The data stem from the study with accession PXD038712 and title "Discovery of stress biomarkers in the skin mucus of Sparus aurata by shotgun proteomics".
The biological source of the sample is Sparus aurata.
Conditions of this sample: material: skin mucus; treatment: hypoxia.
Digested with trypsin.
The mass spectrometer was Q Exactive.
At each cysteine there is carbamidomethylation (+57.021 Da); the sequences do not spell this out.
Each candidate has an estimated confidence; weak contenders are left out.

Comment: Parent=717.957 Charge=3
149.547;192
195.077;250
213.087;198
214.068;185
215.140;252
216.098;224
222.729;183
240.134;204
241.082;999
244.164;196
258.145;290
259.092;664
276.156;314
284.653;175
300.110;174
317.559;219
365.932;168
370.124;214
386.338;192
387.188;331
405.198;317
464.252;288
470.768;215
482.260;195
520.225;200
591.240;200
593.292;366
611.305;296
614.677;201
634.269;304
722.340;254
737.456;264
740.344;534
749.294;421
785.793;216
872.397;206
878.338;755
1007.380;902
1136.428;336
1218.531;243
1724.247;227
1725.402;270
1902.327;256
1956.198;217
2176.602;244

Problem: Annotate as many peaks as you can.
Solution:
| m/z | ion |
|---|---|
| 215.140 | a2 |
| 241.082 | int EE-H2O |
| 258.145 | y2-H2O |
| 259.092 | int EE |
| 276.156 | y2 |
| 387.188 | y3-H2O |
| 405.198 | y3 |
| 482.260 | b4-H2O |
| 520.225 | y4 |
| 611.305 | b5-H2O |
| 634.269 | y5 |
| 740.344 | b6-H2O |
| 749.294 | y6 |
| 878.338 | y7 |
| 1007.380 | y8 |
| 1136.428 | y9 |

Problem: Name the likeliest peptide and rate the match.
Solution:
1) EIKEEEEEEEEDNDEEK (99%)

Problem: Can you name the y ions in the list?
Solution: y2, y3, y4, y5, y6, y7, y8 and y9.

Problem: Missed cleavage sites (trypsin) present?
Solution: The number of missed sites is 1: after K3.